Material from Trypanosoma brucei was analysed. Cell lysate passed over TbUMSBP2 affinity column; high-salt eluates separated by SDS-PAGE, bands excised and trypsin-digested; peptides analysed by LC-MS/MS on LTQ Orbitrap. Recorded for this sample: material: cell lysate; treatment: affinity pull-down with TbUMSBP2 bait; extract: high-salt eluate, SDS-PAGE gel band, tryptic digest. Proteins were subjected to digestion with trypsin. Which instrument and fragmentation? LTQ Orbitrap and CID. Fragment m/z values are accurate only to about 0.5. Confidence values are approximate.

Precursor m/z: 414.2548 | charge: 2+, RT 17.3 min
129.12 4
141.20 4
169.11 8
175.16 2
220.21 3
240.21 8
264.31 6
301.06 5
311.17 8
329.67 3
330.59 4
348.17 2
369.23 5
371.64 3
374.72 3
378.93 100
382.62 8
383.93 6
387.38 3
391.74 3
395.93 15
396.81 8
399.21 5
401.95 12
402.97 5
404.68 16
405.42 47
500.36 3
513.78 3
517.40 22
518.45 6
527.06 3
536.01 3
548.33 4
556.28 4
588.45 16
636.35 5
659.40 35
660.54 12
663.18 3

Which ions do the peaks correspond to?
517.40 -> y5, 588.45 -> y6, 659.40 -> y7, 378.93 -> y8 2+, 169.11 -> b2, 240.21 -> b3, 311.17 -> b4, 129.12 -> y1-H2O, 500.36 -> y5-NH3, 141.20 -> a2, 405.42 -> prec-H2O 2+, 518.45 -> y5 isotope, 660.54 -> y7 isotope

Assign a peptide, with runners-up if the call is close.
{"APAAGVITK": "confident, 98%"}

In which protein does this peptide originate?
Dihydrolipoamide acetyltransferase component of pyruvate dehydrogenase complex (Tb11.01.3550, Q383B2), residues 73 to 81.